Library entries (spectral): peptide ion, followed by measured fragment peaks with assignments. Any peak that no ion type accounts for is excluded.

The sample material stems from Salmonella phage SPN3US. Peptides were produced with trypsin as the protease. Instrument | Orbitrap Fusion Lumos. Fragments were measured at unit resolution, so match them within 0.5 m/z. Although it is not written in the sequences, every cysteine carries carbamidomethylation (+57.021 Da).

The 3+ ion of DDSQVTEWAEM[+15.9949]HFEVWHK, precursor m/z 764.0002
110.16 63 imm(H)
120.13 49 imm(F)
129.10 75 y1-H2O
147.10 48 y1
159.12 90 imm(W)
203.14 63 a2
231.05 98 b2
284.24 80 y2
446.21 39 b4
470.26 42 y3
545.25 30 b5
551.28 28 y4-H2O
569.32 39 y4
665.29 32 y10 2+
698.35 36 y5
822.90 45 y12 2+
845.46 33 y6
873.39 100 y13 2+
923.03 62 y14 2+
982.49 32 y7
How sure: 99%

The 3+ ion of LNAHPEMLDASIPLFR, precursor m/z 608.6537
110.16 3 imm(H)
120.17 5 imm(F)
175.20 6 y1
211.20 6 b2-NH3
228.21 2 b2
266.79 24 y4 2+
305.24 3 y2-NH3
322.25 4 y2
408.33 4 a4
435.38 7 y3
436.27 9 b4
453.87 2 b8 2+
511.40 8 b9 2+
532.37 100 y4
546.75 3 b10 2+
590.43 4 b11 2+
645.46 7 y5
646.50 1 y5 isotope
662.35 4 b6
732.54 14 y6
733.50 2 y6 isotope
786.56 6 y7-NH3
793.44 12 b7
794.47 3 b7 isotope
803.52 6 y7
804.42 1 y7 isotope
906.48 7 b8
907.38 1 b8 isotope
918.52 6 y8
919.53 1 y8 isotope
1021.52 10 b9
1022.48 1 b9 isotope
1092.56 5 b10
1161.54 15 b11-H2O
1179.53 7 b11
How sure: 99%

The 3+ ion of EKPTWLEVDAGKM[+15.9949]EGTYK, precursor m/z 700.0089
129.17 100 y1-H2O
136.21 6 imm(Y)
147.10 18 y1
159.07 15 imm(W)
240.15 50 b2-H2O
258.16 5 b2
310.19 6 y2
468.36 6 y4
500.62 10 y9 2+
585.36 9 b10 2+
597.33 6 y5
672.50 6 y12 2+
744.45 8 y6
822.13 11 y14 2+
921.24 14 y16 2+
1115.50 5 y10
How sure: 98%

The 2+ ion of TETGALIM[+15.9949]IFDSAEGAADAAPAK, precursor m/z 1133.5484
147.15 15 y1
218.19 8 y2
231.17 18 b2
297.23 9 y3-H2O
298.22 10 y3-NH3
315.17 100 y3
386.26 32 y4
387.29 9 y4 isotope
389.24 11 b4
432.27 13 a5
442.23 30 b5-H2O
443.29 9 b5-H2O isotope
457.27 29 y5
460.26 25 b5
545.26 14 a6
555.27 40 b6-H2O
572.35 13 y6
573.29 33 b6
574.28 14 b6 isotope
643.35 19 y7
668.38 13 b7-H2O
686.39 10 b7
771.39 21 y9
772.41 11 y9 isotope
815.32 9 b8-H2O
833.45 14 b8
834.35 8 b8 isotope
900.45 10 y10
971.51 10 y11
1058.57 16 y12
1173.48 12 y13
1320.67 13 y14
How sure: 99%

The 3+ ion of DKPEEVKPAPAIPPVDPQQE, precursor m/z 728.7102
148.17 17 y1
226.15 100 b2-H2O
244.18 25 b2
258.13 80 y2-H2O
276.23 48 y2
341.20 20 b3
470.32 15 b4
484.25 49 y4-NH3
501.25 47 y4
571.40 32 a5
616.25 17 y5
638.41 40 b12 2+
686.96 22 b13 2+
698.44 34 b6
826.49 22 b7
842.51 39 b16 2+
892.47 12 y8-NH3
909.49 54 y8
994.56 13 b9
1275.67 61 b12
1276.62 19 b12 isotope
How sure: 99%